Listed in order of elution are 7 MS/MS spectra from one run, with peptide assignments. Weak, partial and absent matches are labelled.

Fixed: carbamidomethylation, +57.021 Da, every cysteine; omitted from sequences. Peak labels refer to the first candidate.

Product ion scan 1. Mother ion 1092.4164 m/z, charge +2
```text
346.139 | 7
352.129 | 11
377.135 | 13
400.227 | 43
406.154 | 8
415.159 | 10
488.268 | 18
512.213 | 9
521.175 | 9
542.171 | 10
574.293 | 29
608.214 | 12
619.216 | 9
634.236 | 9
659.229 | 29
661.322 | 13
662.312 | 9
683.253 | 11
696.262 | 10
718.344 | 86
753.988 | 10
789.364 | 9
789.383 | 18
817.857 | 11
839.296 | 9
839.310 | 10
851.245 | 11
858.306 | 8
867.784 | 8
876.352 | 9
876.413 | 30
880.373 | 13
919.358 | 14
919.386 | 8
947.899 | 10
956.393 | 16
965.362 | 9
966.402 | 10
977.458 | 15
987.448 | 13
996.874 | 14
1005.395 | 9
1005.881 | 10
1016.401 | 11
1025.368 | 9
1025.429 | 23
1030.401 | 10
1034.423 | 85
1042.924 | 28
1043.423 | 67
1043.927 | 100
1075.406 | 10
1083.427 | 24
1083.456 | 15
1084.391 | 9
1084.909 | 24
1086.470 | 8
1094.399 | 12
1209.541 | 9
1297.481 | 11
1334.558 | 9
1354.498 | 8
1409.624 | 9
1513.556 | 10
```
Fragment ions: 400.227 is y4; 574.293 is y6; 661.322 is y7; 718.344 is y8; 789.383 is y9; 876.413 is y10; 977.458 is y11; 1409.624 is y17; 919.358 is y21 2+; 346.139 is b4; 415.159 is b5-H2O; 1042.924 is parent-H3PO4 2+; 1043.423 is parent-H3PO4 2+ 13C; 1043.927 is parent-H3PO4 2+ 13C2
ID: SSGNSSSS[+79.9663]GSGSGSTSAGSSSPGAR as its M+1 isotope
Chance of being right: 0.20
Lower-ranked matches: SSGNSSS[+79.9663]SGSGSGSTSAGSSSPGAR as its M+1 isotope (0.20); SSGNSS[+79.9663]SSGSGSGSTSAGSSSPGAR as its M+1 isotope (0.15); SSGNS[+79.9663]SSSGSGSGSTSAGSSSPGAR as its M+1 isotope (0.10); anything else (0.35)

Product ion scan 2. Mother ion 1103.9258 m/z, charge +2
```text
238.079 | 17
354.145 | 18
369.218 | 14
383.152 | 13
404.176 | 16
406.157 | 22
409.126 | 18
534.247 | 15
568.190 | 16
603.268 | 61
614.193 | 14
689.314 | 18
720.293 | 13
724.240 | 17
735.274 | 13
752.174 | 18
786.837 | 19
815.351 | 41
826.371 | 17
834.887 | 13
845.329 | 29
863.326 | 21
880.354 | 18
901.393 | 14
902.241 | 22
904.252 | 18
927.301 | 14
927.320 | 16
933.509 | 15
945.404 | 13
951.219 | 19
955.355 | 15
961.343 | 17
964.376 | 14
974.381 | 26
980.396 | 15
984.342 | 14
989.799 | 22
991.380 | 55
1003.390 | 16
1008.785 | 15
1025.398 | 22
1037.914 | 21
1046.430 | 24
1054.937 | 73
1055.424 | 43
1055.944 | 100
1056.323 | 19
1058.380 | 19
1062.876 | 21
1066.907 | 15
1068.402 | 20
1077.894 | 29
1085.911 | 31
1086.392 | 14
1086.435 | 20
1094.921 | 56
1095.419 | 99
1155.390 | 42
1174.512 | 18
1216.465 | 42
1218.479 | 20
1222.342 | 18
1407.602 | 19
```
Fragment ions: 603.268 is y6; 815.351 is y8; 1216.465 is y11; 1003.390 is y18 2+; 735.274 is b7; 863.326 is b8; 991.380 is b9; 1037.914 is y19-H2O 2+; 845.329 is b8-H2O; 974.381 is b9-NH3; 1054.937 is parent-H3PO4 2+; 1094.921 is parent-H2O 2+; 1095.419 is parent-NH3 2+; 614.193 is int PHS[+79.9663]PD
ID: NSSTETDQQPHS[+79.9663]PDSSSSVH
Chance of being right: 0.60
Lower-ranked matches: anything else (0.40)

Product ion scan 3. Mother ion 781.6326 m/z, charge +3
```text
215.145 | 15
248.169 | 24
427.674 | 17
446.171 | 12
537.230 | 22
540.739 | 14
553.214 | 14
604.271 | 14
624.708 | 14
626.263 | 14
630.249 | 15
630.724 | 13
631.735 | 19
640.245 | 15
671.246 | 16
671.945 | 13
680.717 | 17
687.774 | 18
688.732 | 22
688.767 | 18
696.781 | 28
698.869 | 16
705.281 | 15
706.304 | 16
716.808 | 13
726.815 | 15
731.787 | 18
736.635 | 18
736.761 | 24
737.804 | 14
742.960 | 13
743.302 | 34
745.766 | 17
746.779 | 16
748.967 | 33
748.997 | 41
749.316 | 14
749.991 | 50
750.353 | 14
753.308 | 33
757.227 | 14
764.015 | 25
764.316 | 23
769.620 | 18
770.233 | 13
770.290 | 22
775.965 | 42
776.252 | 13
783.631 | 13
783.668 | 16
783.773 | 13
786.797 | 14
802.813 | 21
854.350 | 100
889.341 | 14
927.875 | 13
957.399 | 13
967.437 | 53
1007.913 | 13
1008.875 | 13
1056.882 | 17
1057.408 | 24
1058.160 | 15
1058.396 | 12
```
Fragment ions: 537.230 is y4; 753.308 is y6; 854.350 is y7; 427.674 is y7 2+; 967.437 is y8; 1056.882 is y17 2+; 688.732 is b11 2+; 604.271 is y10-H2O 2+; 705.281 is y12-H2O 2+; 770.290 is y13-NH3 2+; 957.399 is y16-H2O 2+; 1007.913 is y17-H3PO4 2+; 770.233 is b6-NH3; 736.761 is b12-NH3 2+; 786.797 is b13-H2O 2+; 748.967 is parent-H3PO4 3+; 775.965 is parent-NH3 3+
ID: ETT[+79.9663]CSKESN[+0.9840]EELTESCETK
Chance of being right: 0.40
Lower-ranked matches: ETTCS[+79.9663]KESNEELTESCETK as its M+1 isotope (0.05); ETTCSKES[+79.9663]NEELTESCETK as its M+1 isotope (0.05); anything else (0.50)

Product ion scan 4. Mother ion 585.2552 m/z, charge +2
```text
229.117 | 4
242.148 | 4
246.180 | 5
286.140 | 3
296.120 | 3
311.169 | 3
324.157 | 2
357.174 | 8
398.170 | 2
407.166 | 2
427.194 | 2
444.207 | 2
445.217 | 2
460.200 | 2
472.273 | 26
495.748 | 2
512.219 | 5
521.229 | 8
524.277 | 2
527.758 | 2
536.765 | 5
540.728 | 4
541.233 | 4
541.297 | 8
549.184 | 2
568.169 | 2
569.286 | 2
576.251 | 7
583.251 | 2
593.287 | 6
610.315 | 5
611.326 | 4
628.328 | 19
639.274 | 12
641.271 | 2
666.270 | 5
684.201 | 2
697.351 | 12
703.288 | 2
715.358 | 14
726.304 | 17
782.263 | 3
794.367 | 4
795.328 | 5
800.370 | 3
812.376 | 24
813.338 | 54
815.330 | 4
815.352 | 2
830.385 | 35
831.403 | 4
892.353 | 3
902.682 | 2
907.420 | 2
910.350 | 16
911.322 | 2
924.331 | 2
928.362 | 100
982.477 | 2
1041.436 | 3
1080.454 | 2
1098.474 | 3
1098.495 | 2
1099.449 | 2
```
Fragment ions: 246.180 is y2; 472.273 is y4; 639.274 is y5; 726.304 is y6; 813.338 is y7; 407.166 is y7 2+; 928.362 is y8; 1041.436 is y9; 521.229 is y9 2+; 1098.474 is y10; 242.148 is b3; 357.174 is b4; 444.207 is b5; 924.331 is b9; 541.297 is y5-H3PO4; 628.328 is y6-H3PO4; 715.358 is y7-H3PO4; 795.328 is y7-H2O; 398.170 is y7-H2O 2+; 830.385 is y8-H3PO4; 910.350 is y8-H2O; 911.322 is y8-NH3; 512.219 is y9-H2O 2+; 1080.454 is y10-H2O; 540.728 is y10-H2O 2+; 541.233 is y10-NH3 2+; 576.251 is parent-H2O 2+; 229.117 is int ID; 286.140 is int GID
ID: AGIDSSS[+79.9663]PEVK
Chance of being right: 0.99

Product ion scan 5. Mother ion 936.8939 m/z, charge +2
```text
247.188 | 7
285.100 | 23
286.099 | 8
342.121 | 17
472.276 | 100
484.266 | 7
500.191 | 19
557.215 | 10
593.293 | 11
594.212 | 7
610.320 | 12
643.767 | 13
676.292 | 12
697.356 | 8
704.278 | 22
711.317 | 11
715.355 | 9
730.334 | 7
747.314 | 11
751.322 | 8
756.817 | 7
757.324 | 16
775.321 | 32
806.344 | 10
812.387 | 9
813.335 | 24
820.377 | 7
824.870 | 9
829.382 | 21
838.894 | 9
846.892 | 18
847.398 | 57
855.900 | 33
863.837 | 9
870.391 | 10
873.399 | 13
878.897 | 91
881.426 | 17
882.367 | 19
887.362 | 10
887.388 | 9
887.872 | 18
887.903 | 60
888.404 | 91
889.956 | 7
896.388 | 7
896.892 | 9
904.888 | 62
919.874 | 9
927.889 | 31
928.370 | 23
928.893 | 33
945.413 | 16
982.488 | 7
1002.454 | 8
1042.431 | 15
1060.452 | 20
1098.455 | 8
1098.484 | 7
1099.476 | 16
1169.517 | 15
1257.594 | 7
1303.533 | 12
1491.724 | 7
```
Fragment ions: 472.276 is y4; 813.335 is y7; 928.370 is y8; 1098.484 is y10; 1169.517 is y11; 285.100 is b2; 342.121 is b3; 500.191 is b5; 557.215 is b6; 704.278 is b7; 775.321 is b8; 945.413 is b10; 1060.452 is b11; 863.837 is b17 2+; 715.355 is y7-H3PO4; 757.324 is y15-H2O 2+; 711.317 is b8-CH4SO; 881.426 is b10-CH4SO; 1042.431 is b11-H2O; 1303.533 is b14-H3PO4; 887.903 is parent-H3PO4 2+; 927.889 is parent-H2O 2+; 888.404 is parent-H3PO4 2+ 13C
ID: M[+15.9949]HGGTGFAGIDSSS[+79.9663]PEVK
Chance of being right: 0.80
Lower-ranked matches: M[+15.9949]HGGTGFAGIDS[+79.9663]SSPEVK (0.10); M[+15.9949]HGGTGFAGIDSS[+79.9663]SPEVK (0.10)

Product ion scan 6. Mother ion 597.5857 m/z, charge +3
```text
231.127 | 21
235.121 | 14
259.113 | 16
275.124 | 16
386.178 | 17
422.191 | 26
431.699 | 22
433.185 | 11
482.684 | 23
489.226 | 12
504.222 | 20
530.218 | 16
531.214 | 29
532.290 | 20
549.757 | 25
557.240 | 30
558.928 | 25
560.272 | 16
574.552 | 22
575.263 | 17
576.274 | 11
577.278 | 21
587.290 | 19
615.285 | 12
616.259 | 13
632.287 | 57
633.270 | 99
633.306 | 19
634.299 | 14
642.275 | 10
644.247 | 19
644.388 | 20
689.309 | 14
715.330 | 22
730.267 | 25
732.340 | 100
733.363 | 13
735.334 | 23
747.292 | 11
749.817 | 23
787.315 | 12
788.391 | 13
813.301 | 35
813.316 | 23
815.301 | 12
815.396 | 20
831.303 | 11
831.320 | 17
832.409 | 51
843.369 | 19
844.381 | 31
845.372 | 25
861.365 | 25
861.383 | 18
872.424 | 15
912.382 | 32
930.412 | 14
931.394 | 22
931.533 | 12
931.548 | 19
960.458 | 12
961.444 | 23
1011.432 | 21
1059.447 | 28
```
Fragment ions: 504.222 is y4; 633.270 is y5; 732.340 is y6; 861.383 is y7; 960.458 is y8; 730.267 is b5; 831.320 is b6; 530.218 is b8 2+; 749.817 is b12 2+; 275.124 is y2-H2O; 843.369 is y7-H2O; 422.191 is y7-H2O 2+; 575.263 is b4-H3PO4; 632.287 is b5-H3PO4; 813.301 is b6-H2O; 832.409 is b7-H3PO4; 912.382 is b7-H2O; 961.444 is b8-H3PO4
ID: RYS[+79.9663]WGTVEVENPHH
Chance of being right: 0.98

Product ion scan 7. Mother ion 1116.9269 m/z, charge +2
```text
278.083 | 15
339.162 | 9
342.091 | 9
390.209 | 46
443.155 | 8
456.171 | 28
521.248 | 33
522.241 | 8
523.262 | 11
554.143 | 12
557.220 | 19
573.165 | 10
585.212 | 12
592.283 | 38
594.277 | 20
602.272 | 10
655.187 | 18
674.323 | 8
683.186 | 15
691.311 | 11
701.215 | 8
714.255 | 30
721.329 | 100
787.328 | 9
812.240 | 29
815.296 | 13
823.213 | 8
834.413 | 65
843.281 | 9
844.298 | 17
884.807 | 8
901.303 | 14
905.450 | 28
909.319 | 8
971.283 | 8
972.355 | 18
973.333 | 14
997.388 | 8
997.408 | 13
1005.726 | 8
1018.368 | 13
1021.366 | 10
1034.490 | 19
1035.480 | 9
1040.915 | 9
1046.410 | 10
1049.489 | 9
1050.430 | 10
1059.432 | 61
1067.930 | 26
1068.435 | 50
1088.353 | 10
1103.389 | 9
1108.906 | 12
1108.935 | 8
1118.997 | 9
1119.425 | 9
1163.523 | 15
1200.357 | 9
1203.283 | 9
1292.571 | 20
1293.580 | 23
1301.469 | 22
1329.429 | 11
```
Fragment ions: 390.209 is y3; 521.248 is y4; 592.283 is y5; 721.329 is y6; 834.413 is y7; 905.450 is y8; 1034.490 is y9; 1163.523 is y10; 1292.571 is y11; 554.143 is b5; 683.186 is b6; 812.240 is b7; 456.171 is b5-H3PO4; 585.212 is b6-H3PO4; 714.255 is b7-H3PO4; 972.355 is b9-H3PO4; 1301.469 is b12-H3PO4; 1067.930 is parent-H3PO4 2+; 1068.435 is parent-H3PO4 2+ 13C; 1293.580 is y11 13C
ID: AAS[+79.9663]EDEEEEEEALEAMQSR
Chance of being right: 0.99

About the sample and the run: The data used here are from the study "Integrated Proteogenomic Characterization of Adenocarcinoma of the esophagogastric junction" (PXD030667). Source organism: Homo sapiens. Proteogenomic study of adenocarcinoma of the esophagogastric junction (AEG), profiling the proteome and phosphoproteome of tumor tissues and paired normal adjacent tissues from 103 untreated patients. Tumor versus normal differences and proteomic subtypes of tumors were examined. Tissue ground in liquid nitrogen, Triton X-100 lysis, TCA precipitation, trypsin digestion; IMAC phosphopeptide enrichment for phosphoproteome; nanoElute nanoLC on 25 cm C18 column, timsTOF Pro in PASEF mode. Enzymatic digestion was performed using trypsin.